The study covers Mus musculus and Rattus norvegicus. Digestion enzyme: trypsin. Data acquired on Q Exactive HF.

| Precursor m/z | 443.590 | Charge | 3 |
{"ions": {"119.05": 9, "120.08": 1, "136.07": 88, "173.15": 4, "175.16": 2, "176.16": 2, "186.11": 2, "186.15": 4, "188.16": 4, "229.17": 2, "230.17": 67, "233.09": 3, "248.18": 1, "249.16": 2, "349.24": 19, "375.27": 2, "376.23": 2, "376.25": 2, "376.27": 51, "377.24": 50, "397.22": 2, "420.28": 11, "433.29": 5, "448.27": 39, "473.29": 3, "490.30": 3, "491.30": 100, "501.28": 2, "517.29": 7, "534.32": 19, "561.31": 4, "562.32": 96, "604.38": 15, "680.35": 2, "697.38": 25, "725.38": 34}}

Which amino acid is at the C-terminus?
Lysine (K)

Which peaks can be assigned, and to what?
376.27: y1+ | 491.30: y2+ | 604.38: y3+ | 377.24: b1+ | 448.27: b2+ | 562.32: b3+ | 725.38: b4+ | 473.29: y2-H2O+ | 349.24: a1+ | 420.28: a2+ | 534.32: a3+ | 697.38: a4+ | 120.08: Imm-F | 136.07: Imm-Y | 230.17: whole tag

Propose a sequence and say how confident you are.
(+229.16)-FANYIDK(+229.16)
Reliability: 99%
Lower-ranked matches: n/a

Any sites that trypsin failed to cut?
No missed sites.